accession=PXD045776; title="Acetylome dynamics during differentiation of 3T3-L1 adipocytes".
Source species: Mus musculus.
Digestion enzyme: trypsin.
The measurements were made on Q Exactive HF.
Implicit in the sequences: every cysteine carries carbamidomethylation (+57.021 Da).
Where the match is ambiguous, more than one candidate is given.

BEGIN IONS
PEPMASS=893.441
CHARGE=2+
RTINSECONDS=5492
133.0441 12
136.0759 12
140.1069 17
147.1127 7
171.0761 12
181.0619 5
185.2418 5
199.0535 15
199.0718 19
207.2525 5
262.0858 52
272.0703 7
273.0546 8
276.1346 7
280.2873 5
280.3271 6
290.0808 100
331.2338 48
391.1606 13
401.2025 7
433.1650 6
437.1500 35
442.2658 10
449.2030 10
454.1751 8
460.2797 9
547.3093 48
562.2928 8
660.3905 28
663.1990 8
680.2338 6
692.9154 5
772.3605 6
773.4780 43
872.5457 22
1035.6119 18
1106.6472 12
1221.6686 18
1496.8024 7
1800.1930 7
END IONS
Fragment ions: [(147.1127, "y1"), (331.2338, "y2"), (460.2797, "y3"), (547.3093, "y4"), (660.3905, "y5"), (773.4780, "y6"), (872.5457, "y7"), (1035.6119, "y8"), (1106.6472, "y9"), (1221.6686, "y10"), (1496.8024, "y12"), (290.0808, "b2"), (437.1500, "b3"), (680.2338, "b5"), (442.2658, "y3-H2O"), (272.0703, "b2-H2O"), (133.0441, "a1"), (262.0858, "a2"), (276.1346, "internal-FQ"), (391.1606, "internal-FQD"), (401.2025, "internal-SEK[Propionyl]"), (449.2030, "internal-DAYV"), (136.0759, "immonium Y")]
Rank 1: CEFQDAYVLLSEK[Propionyl]K
P(correct): 0.90
PTMs: propionylation on K13
Calculated monoisotopic mass: 1784.8655 Da
Explained intensity: 78%
Bond coverage: 12 of 13
Protein: 60 kDa heat shock protein, mitochondrial (Hspd1, P63038)
Observed mass: 1784.867 Da
Stretches of unproven order: C1-E2